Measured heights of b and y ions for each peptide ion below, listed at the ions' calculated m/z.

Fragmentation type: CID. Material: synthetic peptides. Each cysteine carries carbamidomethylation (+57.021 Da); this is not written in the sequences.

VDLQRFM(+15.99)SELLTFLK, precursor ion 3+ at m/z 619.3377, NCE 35
	204.136 ... 1 y3++
	215.103 ... 8 b2
	260.197 ... 2 y2
	306.677 ... 1 b5++
	311.202 ... 1 y5++
	328.187 ... 2 b3
	380.211 ... 1 b6++
	407.265 ... 4 y3
	432.265 ... 1 y7++
	453.729 ... 6 b7++
	456.245 ... 3 b4
	497.245 ... 6 b8++
	508.313 ... 9 y4
	549.299 ... 4 y9++
	561.766 ... 15 b9++
	612.346 ... 9 b5
	621.397 ... 1 y5
	622.833 ... 1 y10++
	674.850 ... 3 b11++
	700.884 ... 20 y11++
	725.374 ... 3 b12++
	734.481 ... 13 y6
	759.415 ... 3 b6
	764.913 ... 31 y12++
	821.455 ... 100 y13++
	855.450 ... 4 b14++
	863.524 ... 6 y7
	878.969 ... 50 y14++
	906.450 ... 3 b7
	950.556 ... 10 y8
	993.482 ... 1 b8
	1097.591 ... 1 y9
	1122.525 ... 1 b9
	1235.609 ... 1 b10
	1244.660 ... 1 y10

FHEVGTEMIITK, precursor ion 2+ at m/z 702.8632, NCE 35
	248.160 ... 4 y2
	285.135 ... 52 b2
	336.161 ... 1 b6++
	361.245 ... 6 y3
	400.682 ... 1 b7++
	414.177 ... 41 b3
	418.233 ... 1 y7++
	446.744 ... 1 y8++
	466.203 ... 1 b8++
	474.329 ... 3 y4
	496.278 ... 1 y9++
	513.246 ... 18 b4
	522.745 ... 1 b9++
	560.800 ... 1 y10++
	570.267 ... 4 b5
	579.287 ... 1 b10++
	605.369 ... 6 y5
	629.329 ... 37 y11++
	629.810 ... 37 b11++
	671.315 ... 3 b6
	734.412 ... 5 y6
	800.357 ... 4 b7
	835.459 ... 9 y7
	892.481 ... 58 y8
	931.398 ... 6 b8
	991.549 ... 55 y9
	1044.482 ... 13 b9
	1120.592 ... 100 y10
	1157.566 ... 13 b10
	1257.651 ... 1 y11
	1258.614 ... 3 b11

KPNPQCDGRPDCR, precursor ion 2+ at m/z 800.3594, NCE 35
	335.150 ... 81 y2
	547.229 ... 18 y4
	630.764 ... 19 y10++
	687.786 ... 66 y11++
	703.330 ... 7 y5
	725.340 ... 19 b6
	736.312 ... 33 y12++
	760.352 ... 61 y6
	840.367 ... 100 b7
	1035.409 ... 3 y8
	1053.489 ... 25 b9
	1265.569 ... 68 b11

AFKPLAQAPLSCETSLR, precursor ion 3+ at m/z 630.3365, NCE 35
	219.113 ... 1 b2
	279.176 ... 1 b5++
	288.203 ... 4 y2
	303.166 ... 1 y5++
	314.694 ... 1 b6++
	347.208 ... 3 b3
	375.235 ... 8 y3
	378.724 ... 7 b7++
	383.182 ... 2 y6++
	414.242 ... 19 b8++
	426.698 ... 8 y7++
	444.261 ... 2 b4
	476.283 ... 7 y4
	483.240 ... 1 y8++
	519.311 ... 8 b10++
	531.766 ... 100 y9++
	557.345 ... 9 b5
	562.827 ... 9 b11++
	567.285 ... 19 y10++
	605.325 ... 9 y5
	642.842 ... 1 b12++
	666.832 ... 4 y12++
	707.363 ... 4 b13++
	723.375 ... 2 y13++
	756.440 ... 14 b7
	757.887 ... 11 b14++
	765.356 ... 17 y6
	771.901 ... 20 y14++
	801.403 ... 4 b15++
	827.477 ... 38 b8
	835.948 ... 5 y15++
	852.388 ... 20 y7
	857.945 ... 4 b16++
	909.483 ... 3 y16++
	924.530 ... 1 b9
	965.472 ... 5 y8
	1037.614 ... 4 b10
	1062.525 ... 28 y9
	1133.562 ... 4 y10

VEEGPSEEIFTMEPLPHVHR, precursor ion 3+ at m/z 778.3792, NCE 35
	229.118 ... 3 b2
	274.656 ... 1 y4++
	312.178 ... 1 y2
	323.183 ... 1 y5++
	358.161 ... 3 b3
	411.246 ... 1 y3
	415.182 ... 2 b4
	428.251 ... 2 y7++
	512.235 ... 1 b5
	548.305 ... 2 y4
	558.293 ... 2 y9++
	608.816 ... 2 y10++
	645.358 ... 4 y5
	682.351 ... 9 y11++
	728.310 ... 4 b7
	738.893 ... 11 y12++
	758.442 ... 1 y6
	803.414 ... 9 y13++
	855.495 ... 4 y7
	857.352 ... 3 b8
	867.935 ... 3 y14++
	959.978 ... 30 y16++
	961.946 ... 2 b17++
	970.436 ... 2 b9
	984.537 ... 2 y8
	1053.010 ... 100 y18++
	1080.009 ... 1 b19++
	1115.578 ... 1 y9
	1216.625 ... 1 y10
	1218.552 ... 1 b11
	1478.635 ... 1 b13

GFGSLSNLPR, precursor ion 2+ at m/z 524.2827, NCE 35
	175.119 ... 5 y1
	205.097 ... 13 b2
	262.119 ... 5 b3
	272.172 ... 82 y2
	349.151 ... 14 b4
	350.211 ... 4 y6++
	385.256 ... 19 y3
	393.727 ... 1 y7++
	422.238 ... 18 y8++
	462.235 ... 31 b5
	495.772 ... 3 y9++
	499.299 ... 25 y4
	549.267 ... 5 b6
	586.331 ... 100 y5
	663.310 ... 4 b7
	699.415 ... 38 y6
	776.394 ... 39 b8
	786.447 ... 13 y7
	843.468 ... 52 y8
	873.446 ... 2 b9

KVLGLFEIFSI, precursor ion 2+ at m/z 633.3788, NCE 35
	219.134 ... 37 y2
	228.171 ... 4 b2
	256.184 ... 1 b5++
	341.255 ... 8 b3
	366.202 ... 41 y3
	398.276 ... 2 b4
	479.286 ... 5 y4
	511.360 ... 100 b5
	524.315 ... 3 b9++
	567.832 ... 53 b10++
	608.329 ... 16 y5
	658.429 ... 17 b6
	755.397 ... 47 y6
	787.471 ... 23 b7
	868.482 ... 8 y7
	900.555 ... 64 b8
	925.503 ... 11 y8
	1038.587 ... 19 y9
	1047.624 ... 73 b9
	1134.656 ... 17 b10

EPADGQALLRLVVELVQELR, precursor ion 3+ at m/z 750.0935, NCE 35
	227.103 ... 1 b2
	273.156 ... 1 y4++
	288.203 ... 14 y2
	298.140 ... 1 b3
	379.232 ... 2 y6++
	413.167 ... 3 b4
	417.246 ... 24 y3
	443.753 ... 3 y7++
	470.188 ... 3 b5
	493.287 ... 13 y8++
	526.280 ... 2 b10++
	542.822 ... 1 y9++
	545.304 ... 71 y4
	582.822 ... 7 b11++
	598.247 ... 4 b6
	599.364 ... 5 y10++
	632.356 ... 14 b12++
	644.373 ... 86 y5
	669.284 ... 2 b7
	677.414 ... 20 y11++
	681.891 ... 5 b13++
	733.956 ... 13 y12++
	757.457 ... 31 y6
	782.368 ... 1 b8
	790.498 ... 15 y13++
	802.954 ... 9 b15++
	826.017 ... 21 y14++
	852.488 ... 12 b16++
	886.499 ... 54 y7
	890.046 ... 7 y15++
	895.452 ... 2 b9
	916.517 ... 5 b17++
	918.557 ... 12 y16++
	981.039 ... 6 b18++
	985.568 ... 100 y8
	1011.589 ... 8 y18++
	1060.115 ... 1 y19++
	1084.636 ... 8 y9
	1164.637 ... 1 b11
	1197.720 ... 3 y10
	1353.821 ... 1 y11
	1362.774 ... 1 b13
	1491.817 ... 1 b14

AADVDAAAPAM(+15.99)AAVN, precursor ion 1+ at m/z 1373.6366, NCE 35
	543.241 ... 1 b6
	614.278 ... 3 b7
	685.315 ... 12 b8
	689.329 ... 96 y7
	760.366 ... 25 y8
	782.368 ... 1 b9
	831.403 ... 8 y9
	853.405 ... 5 b10
	902.440 ... 5 y10
	1000.440 ... 20 b11
	1017.467 ... 2 y11
	1071.478 ... 27 b12
	1116.535 ... 1 y12
	1142.515 ... 33 b13
	1231.562 ... 2 y13
	1241.583 ... 100 b14

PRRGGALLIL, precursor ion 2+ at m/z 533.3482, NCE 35
	245.186 ... 7 y2
	254.161 ... 3 b2
	262.656 ... 1 b5++
	298.175 ... 3 b6++
	354.717 ... 11 b7++
	358.270 ... 1 y3
	410.262 ... 4 b3
	411.259 ... 49 b8++
	467.801 ... 100 b9++
	471.354 ... 1 y4
	484.822 ... 5 y9++
	524.305 ... 40 b5
	542.391 ... 1 y5
	595.342 ... 1 b6
	599.413 ... 1 y6
	656.434 ... 1 y7
	708.426 ... 3 b7
	812.535 ... 5 y8
	821.510 ... 12 b8
	934.594 ... 9 b9
	968.636 ... 1 y9

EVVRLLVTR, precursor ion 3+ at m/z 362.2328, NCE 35
	175.119 ... 2 y1
	188.121 ... 4 y3++
	229.118 ... 1 b2
	244.663 ... 1 y4++
	276.167 ... 10 y2
	299.190 ... 1 b5++
	301.205 ... 1 y5++
	328.187 ... 1 b3
	355.732 ... 1 b6++
	375.235 ... 100 y3
	379.256 ... 4 y6++
	428.790 ... 5 y7++
	484.288 ... 1 b4
	488.319 ... 3 y4
	601.403 ... 1 y5
	710.456 ... 1 b6

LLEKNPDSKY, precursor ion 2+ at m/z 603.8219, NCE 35
	182.081 ... 2 y1
	227.175 ... 28 b2
	305.148 ... 1 y5++
	310.176 ... 9 y2
	348.208 ... 1 b6++
	356.218 ... 14 b3
	362.169 ... 1 y6++
	397.208 ... 71 y3
	405.721 ... 1 b7++
	426.217 ... 4 y7++
	449.237 ... 1 b8++
	484.313 ... 14 b4
	490.738 ... 21 y8++
	512.235 ... 5 y4
	513.285 ... 28 b9++
	547.280 ... 36 y9++
	598.356 ... 3 b5
	609.288 ... 16 y5
	695.409 ... 2 b6
	723.331 ... 42 y6
	810.436 ... 100 b7
	851.426 ... 28 y7
	897.468 ... 27 b8
	980.468 ... 52 y8
	1025.563 ... 6 b9
	1093.552 ... 3 y9

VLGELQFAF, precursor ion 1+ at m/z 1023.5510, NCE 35
	384.192 ... 1 y3
	399.224 ... 2 b4
	512.250 ... 8 y4
	512.308 ... 8 b5
	625.334 ... 5 y5
	640.366 ... 15 b6
	754.377 ... 1 y6
	787.435 ... 33 b7
	811.398 ... 5 y7
	858.472 ... 100 b8
	924.483 ... 2 y8

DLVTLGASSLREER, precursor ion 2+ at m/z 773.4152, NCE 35
	229.118 ... 1 b2
	304.162 ... 28 y2
	328.187 ... 3 b3
	429.234 ... 3 b4
	433.204 ... 2 y3
	438.730 ... 1 y7++
	474.249 ... 1 y8++
	542.318 ... 1 b5
	557.317 ... 1 b11++
	559.302 ... 3 y10++
	589.305 ... 1 y4
	599.340 ... 1 b6
	609.826 ... 5 y11++
	621.838 ... 1 b12++
	670.377 ... 1 b7
	686.359 ... 1 b13++
	702.389 ... 2 y5
	715.902 ... 100 y13++
	757.409 ... 1 b8
	789.421 ... 1 y6
	844.441 ... 1 b9
	876.453 ... 3 y7
	947.490 ... 1 y8
	957.525 ... 1 b10
	1004.512 ... 5 y9
	1113.626 ... 4 b11
	1117.596 ... 3 y10
	1218.644 ... 2 y11
	1242.669 ... 36 b12
	1317.712 ... 1 y12
	1371.711 ... 14 b13